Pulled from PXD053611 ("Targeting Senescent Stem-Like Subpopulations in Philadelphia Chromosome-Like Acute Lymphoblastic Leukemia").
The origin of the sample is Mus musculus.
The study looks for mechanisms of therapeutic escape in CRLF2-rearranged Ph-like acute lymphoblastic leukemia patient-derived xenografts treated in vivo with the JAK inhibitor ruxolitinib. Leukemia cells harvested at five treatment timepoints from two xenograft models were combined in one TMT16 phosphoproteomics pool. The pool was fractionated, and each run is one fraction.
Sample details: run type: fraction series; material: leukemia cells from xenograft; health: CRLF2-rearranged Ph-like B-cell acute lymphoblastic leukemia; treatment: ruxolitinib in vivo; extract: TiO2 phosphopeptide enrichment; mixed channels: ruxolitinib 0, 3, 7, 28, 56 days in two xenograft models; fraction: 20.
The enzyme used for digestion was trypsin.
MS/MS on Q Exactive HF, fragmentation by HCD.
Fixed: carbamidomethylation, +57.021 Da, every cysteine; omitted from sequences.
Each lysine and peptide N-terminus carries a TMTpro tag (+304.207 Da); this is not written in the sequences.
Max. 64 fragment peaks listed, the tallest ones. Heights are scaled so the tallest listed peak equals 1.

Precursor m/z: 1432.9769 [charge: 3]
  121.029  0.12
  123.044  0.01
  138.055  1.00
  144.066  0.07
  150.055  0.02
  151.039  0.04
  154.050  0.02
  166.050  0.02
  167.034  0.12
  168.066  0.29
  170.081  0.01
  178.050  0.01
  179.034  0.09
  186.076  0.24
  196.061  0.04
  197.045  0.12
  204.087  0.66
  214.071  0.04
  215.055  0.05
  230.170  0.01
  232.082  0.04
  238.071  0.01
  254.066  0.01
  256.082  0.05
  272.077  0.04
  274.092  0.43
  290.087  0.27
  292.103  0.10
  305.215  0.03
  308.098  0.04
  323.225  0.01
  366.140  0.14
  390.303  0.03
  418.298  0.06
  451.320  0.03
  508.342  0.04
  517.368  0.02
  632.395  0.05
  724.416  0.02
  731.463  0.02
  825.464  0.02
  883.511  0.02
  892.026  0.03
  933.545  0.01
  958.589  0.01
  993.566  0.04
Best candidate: IVDVN(+2511.86)LTSEGK with an M+2 precursor
Match probability: 90%
Alternatives: none close
PTMs: an N-glycan of composition HexNAc4Hex5NeuAc2NeuGc1 on N5
From protein: Transmembrane 9 superfamily member 3 (Tm9sf3, Q9ET30)
Protein positions: 168-178
Taxon: Mus musculus
Neutral mass: 4295.909 Da (M+2 peak)
Residues whose order the peaks leave open: N5-L6, S8-E9
Assignments:
HexNAc fragment: 138.055
HexNAc fragment: 144.066
HexNAc-2H2O: 168.066
HexNAc-H2O: 186.076
HexNAc: 204.087
NeuAc-H2O: 274.092
NeuGc-H2O: 290.087
NeuAc: 292.103
tag ion: 305.215
NeuGc: 308.098
HexHexNAc: 366.140
a1: 390.303
b1: 418.298
y1: 451.320
y2: 508.342
b2: 517.368
b3: 632.395
y4: 724.416
b4: 731.463
y5: 825.464
Y0^2+: 892.026
b6: 958.589
Y1^2+: 993.566